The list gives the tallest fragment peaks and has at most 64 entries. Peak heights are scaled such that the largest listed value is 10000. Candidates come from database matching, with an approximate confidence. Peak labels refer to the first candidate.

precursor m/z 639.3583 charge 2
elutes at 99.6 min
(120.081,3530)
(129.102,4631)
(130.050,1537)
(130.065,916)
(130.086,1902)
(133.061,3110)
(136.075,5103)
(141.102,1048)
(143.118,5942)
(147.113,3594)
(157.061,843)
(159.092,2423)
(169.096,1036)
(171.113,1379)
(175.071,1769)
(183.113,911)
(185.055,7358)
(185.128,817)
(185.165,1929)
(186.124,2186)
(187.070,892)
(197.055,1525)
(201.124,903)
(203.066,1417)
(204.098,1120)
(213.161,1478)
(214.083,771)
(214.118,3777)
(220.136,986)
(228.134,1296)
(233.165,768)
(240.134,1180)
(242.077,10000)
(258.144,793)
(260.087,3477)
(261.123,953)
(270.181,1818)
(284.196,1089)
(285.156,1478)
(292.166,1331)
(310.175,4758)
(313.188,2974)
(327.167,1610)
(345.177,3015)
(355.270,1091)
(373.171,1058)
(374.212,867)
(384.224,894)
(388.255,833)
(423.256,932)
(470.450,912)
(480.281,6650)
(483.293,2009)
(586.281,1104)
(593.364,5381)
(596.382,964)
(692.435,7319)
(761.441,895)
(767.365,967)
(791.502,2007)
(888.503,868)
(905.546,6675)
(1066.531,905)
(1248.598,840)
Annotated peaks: 242.077 b3-H2O | 185.055 b2-H2O | 692.435 y6 | 905.546 y8 | 480.281 y4 | 143.118 int(GI-CO) | 593.364 y5 | 136.075 imm(Y) | 310.175 y2 | 129.102 y1-H2O | 214.118 int(NV) | 147.113 y1 | 260.087 b3 | 345.177 a4 | 313.188 int(NVV) | 186.124 int(NV-CO) | 791.502 y7 | 185.165 int(VI-CO) | 130.086 y1-NH3 | 270.181 int(VIG) | 175.071 a2 | 213.161 int(VI) | 285.156 int(GIN) | 203.066 b2 | 171.113 int(GI) | 292.166 y2-H2O | 228.134 int(IN) | 240.134 int(SGI-H2O) | 586.281 b6 | 284.196 int(IGL) | 373.171 b4 | 423.256 y3 | 384.224 int(GINV) | 258.144 int(SGI)
Match: DSGINVVIGLYK 99%
Theoretical neutral mass: 1276.7027 Da; Precursor mass error: -0.5 ppm; Share of listed intensity explained: 75%; Bond coverage: 10 of 11; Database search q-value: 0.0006; Neutral mass: 1276.702 Da; Order not shown by the fragments: D1-S2

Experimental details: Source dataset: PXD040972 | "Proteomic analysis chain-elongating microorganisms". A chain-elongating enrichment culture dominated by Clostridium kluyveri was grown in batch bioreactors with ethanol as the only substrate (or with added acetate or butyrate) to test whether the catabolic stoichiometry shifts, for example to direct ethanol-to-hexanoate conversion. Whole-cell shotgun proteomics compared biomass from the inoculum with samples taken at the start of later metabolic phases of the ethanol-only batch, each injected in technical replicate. Experimental condition: organism: Clostridium kluyveri-dominated enrichment culture; material: cell pellet; medium: mineral medium. The proteins underwent trypsin digestion. Recorded with HCD fragmentation (instrument: Q Exactive).